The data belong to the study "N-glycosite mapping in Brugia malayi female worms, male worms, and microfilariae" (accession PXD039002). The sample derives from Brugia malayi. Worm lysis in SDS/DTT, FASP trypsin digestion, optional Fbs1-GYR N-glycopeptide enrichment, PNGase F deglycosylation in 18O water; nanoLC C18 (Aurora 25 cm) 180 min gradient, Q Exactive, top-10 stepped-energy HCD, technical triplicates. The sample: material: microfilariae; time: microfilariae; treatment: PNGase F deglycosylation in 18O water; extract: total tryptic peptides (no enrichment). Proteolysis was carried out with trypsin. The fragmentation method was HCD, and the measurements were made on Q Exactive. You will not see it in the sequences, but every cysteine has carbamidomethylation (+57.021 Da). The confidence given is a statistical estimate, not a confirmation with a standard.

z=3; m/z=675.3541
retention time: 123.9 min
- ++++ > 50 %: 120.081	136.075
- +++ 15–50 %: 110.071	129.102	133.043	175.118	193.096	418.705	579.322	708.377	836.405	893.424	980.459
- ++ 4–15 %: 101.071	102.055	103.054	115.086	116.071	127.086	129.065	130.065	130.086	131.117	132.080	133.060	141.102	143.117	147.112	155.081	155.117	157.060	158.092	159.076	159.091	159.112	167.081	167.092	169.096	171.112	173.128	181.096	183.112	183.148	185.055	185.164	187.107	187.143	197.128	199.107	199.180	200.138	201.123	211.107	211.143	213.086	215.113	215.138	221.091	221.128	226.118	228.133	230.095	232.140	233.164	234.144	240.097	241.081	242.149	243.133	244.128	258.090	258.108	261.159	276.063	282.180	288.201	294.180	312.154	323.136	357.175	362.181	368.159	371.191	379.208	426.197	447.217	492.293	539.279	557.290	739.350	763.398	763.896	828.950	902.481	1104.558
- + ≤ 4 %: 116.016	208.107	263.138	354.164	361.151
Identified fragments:
| m/z | ion |
|---|---|
| 101.071 | immonium Q |
| 120.081 | immonium F |
| 129.102 | y1-H2O |
| 130.086 | y1-NH3 |
| 136.075 | immonium Y |
| 147.112 | y1 |
| 159.091 | immonium W |
| 193.096 | a2 |
| 221.091 | b2 |
| 234.144 | y2 |
| 368.159 | b3 |
| 708.377 | y12^2 |
| 763.398 | y13-H2O^2 |
| 763.896 | y13-NH3^2 |
| 828.950 | y14^2 |
| 902.481 | y15^2 |
| 1104.558 | y9 |
Match: GYFIQPTLVQVDKWDSK (prob. 90%)
Modifications: none; Precursor mass error: -0.5 ppm; Intensity explained: 34%; Protein: Multifunctional fusion protein (Bma-alh-6, A0A0J9Y7J2); Organism: Brugia malayi; Order not fixed by the main ion series: G1-Y2, I4-Q5, P6-L8, V9-D15